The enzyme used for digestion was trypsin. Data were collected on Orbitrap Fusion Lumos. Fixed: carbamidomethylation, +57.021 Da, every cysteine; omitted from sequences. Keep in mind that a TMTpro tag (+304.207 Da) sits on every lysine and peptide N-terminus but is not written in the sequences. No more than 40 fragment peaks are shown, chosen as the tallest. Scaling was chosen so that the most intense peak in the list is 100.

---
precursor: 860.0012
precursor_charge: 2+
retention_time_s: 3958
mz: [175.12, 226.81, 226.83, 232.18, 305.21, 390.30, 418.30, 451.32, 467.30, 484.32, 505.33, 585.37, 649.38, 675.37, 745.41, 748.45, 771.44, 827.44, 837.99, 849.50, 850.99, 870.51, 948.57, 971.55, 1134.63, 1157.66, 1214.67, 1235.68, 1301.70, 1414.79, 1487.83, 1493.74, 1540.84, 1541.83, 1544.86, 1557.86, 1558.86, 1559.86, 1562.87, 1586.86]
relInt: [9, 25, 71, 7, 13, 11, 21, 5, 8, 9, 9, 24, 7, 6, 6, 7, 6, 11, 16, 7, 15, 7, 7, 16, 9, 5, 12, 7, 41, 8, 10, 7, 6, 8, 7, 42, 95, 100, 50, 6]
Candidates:
  LSGSVTVGETPVIR, 0.99
Calculated mass: 1717.9899 Da; Mass error: -1.2 ppm; Bonds covered: 10 of 13; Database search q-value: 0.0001
Ions assigned:
y1 175.12
y4 484.32
y5 585.37
y7 771.44
y8 870.51
y9 971.55
y11 1157.66
y12 1214.67
y13 1301.70
b1 418.30
b2 505.33
b4 649.38
b5 748.45
b6 849.50
b7 948.57
b9 1134.63
b10 1235.68
b13 1544.86
y4-NH3 467.30
a1 390.30
precursor-H2O²⁺ 850.99
whole tag 305.21